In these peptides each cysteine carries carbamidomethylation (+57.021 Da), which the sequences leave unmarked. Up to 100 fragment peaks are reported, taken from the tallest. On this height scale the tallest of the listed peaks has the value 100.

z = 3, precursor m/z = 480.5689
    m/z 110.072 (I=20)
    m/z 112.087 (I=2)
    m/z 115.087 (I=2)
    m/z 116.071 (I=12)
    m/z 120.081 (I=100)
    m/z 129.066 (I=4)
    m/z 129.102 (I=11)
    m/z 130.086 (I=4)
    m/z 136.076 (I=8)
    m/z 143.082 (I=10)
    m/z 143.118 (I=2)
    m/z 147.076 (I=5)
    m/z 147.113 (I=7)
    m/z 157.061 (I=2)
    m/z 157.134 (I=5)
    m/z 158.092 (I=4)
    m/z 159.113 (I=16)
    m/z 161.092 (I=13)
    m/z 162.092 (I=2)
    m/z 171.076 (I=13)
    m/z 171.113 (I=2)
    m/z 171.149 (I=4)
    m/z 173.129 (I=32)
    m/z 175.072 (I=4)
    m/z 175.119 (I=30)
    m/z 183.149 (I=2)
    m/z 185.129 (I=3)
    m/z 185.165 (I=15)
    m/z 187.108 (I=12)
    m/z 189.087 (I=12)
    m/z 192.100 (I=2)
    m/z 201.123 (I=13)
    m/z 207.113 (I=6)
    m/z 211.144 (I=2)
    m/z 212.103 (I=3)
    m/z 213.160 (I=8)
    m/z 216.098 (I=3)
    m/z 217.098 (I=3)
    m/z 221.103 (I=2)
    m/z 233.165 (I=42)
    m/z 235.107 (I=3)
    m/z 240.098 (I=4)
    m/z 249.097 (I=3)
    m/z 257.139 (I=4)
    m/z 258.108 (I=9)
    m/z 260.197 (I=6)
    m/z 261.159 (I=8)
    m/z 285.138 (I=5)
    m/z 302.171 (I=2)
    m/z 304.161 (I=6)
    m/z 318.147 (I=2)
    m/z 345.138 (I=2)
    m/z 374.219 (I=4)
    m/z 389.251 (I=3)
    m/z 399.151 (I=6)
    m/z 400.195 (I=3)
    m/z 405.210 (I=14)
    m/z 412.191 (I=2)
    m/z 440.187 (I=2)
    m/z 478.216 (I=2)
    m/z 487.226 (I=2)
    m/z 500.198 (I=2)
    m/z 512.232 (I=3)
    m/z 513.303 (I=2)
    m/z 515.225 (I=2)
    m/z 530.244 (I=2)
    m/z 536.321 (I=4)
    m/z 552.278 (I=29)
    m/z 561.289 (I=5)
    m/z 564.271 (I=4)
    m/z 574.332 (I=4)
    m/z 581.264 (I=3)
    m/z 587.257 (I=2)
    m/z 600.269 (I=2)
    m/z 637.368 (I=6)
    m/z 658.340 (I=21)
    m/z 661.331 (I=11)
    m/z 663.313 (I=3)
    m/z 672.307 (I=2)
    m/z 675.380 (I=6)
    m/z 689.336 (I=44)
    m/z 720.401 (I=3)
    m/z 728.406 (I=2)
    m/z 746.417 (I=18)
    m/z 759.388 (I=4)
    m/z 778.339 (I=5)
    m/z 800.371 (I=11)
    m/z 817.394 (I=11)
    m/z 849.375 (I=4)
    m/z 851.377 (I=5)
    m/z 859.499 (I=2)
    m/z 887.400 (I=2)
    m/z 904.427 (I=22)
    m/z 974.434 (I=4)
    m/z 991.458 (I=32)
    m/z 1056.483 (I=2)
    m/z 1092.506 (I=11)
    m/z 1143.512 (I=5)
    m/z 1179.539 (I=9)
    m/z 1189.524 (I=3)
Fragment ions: y1 +R 175.119, y2 +E 304.161, y3 +T 405.210, y4 +F 552.278, y5 +H 689.336, y6 +Q 817.394, y7 +S 904.427, y8 +S 991.458, y9 +T 1092.506, y10 +S 1179.539, b2 +LF 261.159, y1-NH3 158.092, y5-NH3 672.307, y6-NH3 800.371, y6-H2O++ 400.195, y7-NH3 887.400, y8-NH3 974.434, y8-H2O++ 487.226, y10-H2O++ 581.264, a2 233.165, int. SS-CO 147.076, int. SS-H2O 157.061, int. ST-CO 161.092, int. ST-H2O 171.076, int. SS 175.072, int. ST 189.087, int. FS-CO 207.113, int. SQ 216.098, int. FS-H2O 217.098, int. FS 235.107, int. SSQH 440.187, int. HFTE 515.225, immonium H 110.072, immonium R-NH3 112.087, immonium F 120.081
Candidate peptides:
1) LFSTSSQHFTER, secure, 99%
Molecular formula: C63H94N18O21
Intensity explained: 57%
Precursor neutral mass: 1438.685 Da
Order not shown by the fragments: L1-F2

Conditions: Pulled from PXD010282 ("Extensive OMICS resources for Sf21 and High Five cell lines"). Species listed for the study: Spodoptera frugiperda and Trichoplusia ni. The sample: strain: Sf21; material: cells; extract: tryptic peptides, high pH reversed-phase prefractionated; method: MaxQuant Andromeda peak list, HCD FTMS. Digest: trypsin. Multiply charged fragments may be listed at their singly charged m/z, since the data were charge-deconvoluted.